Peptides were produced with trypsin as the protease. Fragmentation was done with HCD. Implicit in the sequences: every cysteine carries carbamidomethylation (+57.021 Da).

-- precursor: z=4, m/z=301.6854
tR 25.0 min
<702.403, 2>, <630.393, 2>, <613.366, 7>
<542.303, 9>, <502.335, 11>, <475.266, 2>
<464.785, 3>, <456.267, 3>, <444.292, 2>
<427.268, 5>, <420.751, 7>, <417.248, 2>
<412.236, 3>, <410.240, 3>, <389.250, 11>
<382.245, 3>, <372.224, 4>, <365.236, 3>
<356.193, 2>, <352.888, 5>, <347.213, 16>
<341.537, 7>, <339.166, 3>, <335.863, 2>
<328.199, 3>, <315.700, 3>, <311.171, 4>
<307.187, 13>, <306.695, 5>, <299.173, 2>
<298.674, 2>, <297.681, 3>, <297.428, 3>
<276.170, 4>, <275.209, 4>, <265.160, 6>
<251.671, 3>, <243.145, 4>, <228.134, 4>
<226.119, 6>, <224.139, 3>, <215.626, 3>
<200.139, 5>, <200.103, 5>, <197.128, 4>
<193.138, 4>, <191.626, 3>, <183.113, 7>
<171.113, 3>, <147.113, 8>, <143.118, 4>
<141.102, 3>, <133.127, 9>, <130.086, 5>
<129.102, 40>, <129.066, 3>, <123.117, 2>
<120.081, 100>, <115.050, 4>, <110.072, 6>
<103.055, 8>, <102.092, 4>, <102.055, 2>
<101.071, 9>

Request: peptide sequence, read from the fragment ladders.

The precursor has m/z 301.6854 and charge 4+, which gives a neutral mass of 1202.712 Da.

We read the y series from the C-terminus, starting from water plus a proton (19.018):
y1 147.113: +128.095 = K
y2 275.209: +128.096 = K
y3 389.250: +114.041 = N
y4 502.335: +113.085 = L/I
y5 630.393: +128.058 = Q
Between the last y ion and the whole peptide (MH+): 573.33 = a stretch that the mass alone does not identify

The b series goes from the N-terminus, and its starting value is a proton (1.007):
b2 276.170: +275.163 = a gap (could be F + K, in either order)
b3 347.213: +71.043 = A
b4 475.266: +128.053 = Q
b6 702.403: +227.137 = a gap (could be A + R, or L/I + N, or Q + V, in either order)

Across the two ladders, b 475.266 to the complement of y 630.393: 99.07 = V

Partial sequence: <275.163>AQVQLNKK. Each L may be isoleucine.

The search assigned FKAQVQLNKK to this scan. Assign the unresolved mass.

275.163 Da is FK, whose residues add up to 275.163.
Its calculated mass is 1202.714 Da, and the precursor gives 1202.712.

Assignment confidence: very strong, 99%
Peak annotations: 101.071 Q immonium, 120.081 F immonium, 129.102 y1-H2O, 130.086 y1-NH3, 147.113 y1, 200.103 AQ internal, 200.139 KA internal, 228.134 QV internal, 243.145 NK internal, 251.671 y4(2+), 275.209 y2, 276.170 b2, 297.428 precursor-NH3(4+), 297.681 precursor-NH3(4+) iso1, 299.173 AQV internal, 307.187 y5-NH3(2+), 315.700 y5(2+), 328.199 KAQ internal, 347.213 b3, 352.888 y9(3+), 356.193 QVQ internal, 365.236 y6(2+), 372.224 y3-NH3, 389.250 y3, 420.751 y7-NH3(2+), 427.268 KAQV internal, 456.267 b8-H2O(2+), 464.785 y8(2+), 475.266 b4, 502.335 y4, 613.366 y5-NH3, 630.393 y5, 702.403 b6